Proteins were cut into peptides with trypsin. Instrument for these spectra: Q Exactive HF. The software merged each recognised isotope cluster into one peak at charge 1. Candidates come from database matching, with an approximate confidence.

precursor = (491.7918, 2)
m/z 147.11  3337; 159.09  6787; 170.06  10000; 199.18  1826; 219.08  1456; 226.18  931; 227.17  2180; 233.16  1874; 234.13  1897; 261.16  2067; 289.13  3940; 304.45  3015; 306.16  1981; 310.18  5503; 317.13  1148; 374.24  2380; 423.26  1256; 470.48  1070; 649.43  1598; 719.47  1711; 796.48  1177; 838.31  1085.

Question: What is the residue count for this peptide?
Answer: The peptide has 7 residues.

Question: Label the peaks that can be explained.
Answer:
mz,ion
147.11,y1
310.18,y2
423.26,y3
649.43,y5
306.16,a2
374.24,internal FLL
159.09,imm W

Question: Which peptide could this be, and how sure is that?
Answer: {"WFLLIYK": 0.99}

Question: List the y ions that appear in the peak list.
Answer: y1, y2, y3 and y5.